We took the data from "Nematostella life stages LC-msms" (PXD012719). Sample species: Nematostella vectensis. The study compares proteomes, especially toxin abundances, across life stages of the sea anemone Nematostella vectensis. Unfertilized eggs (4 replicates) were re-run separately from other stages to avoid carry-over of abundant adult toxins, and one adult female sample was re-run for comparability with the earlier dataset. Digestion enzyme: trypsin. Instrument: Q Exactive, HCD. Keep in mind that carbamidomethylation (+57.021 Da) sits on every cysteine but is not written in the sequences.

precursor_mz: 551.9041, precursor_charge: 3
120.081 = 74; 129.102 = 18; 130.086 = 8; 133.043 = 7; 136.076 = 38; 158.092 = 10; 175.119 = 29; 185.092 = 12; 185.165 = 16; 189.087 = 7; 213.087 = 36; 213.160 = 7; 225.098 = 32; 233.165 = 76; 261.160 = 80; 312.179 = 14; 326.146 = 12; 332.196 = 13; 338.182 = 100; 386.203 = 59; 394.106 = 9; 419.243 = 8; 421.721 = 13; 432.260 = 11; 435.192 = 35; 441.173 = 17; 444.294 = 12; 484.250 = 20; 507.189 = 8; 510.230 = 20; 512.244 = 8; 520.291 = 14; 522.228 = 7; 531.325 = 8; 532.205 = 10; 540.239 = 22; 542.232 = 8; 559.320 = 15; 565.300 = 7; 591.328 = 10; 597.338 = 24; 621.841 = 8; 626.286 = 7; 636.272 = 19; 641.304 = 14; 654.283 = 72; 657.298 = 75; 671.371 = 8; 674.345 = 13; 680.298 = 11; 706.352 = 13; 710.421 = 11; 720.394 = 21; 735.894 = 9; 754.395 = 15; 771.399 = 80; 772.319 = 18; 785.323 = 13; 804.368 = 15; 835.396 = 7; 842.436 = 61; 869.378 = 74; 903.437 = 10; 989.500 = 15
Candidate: SHTDVNMPDFGDYR
Confidence in the match: almost certain
Competing matches: nothing close
Error: +0.9 ppm
Matched intensity: 48%
Bonds covered: 11 of 13
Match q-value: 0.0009
From protein: Cytochrome b-c1 complex subunit Rieske, mitochondrial (NEMVEDRAFT_v1g212662, A7SI73)
Species: Nematostella vectensis
Precursor neutral mass: 1652.690 Da
Annotation:
120.081  imm(F)
136.076  imm(Y)
158.092  y1-NH3
175.119  y1
185.092  internal-PD-CO
213.087  internal-PD
225.098  b2
326.146  b3
338.182  y2
435.192  y7²⁺
441.173  b4
510.230  y4
512.244  a5
522.228  b5-H2O
532.205  internal-PDFGD
540.239  b5
626.286  a6
636.272  b6-H2O
654.283  b6
657.298  y5
772.319  y6
785.323  b7
869.378  y7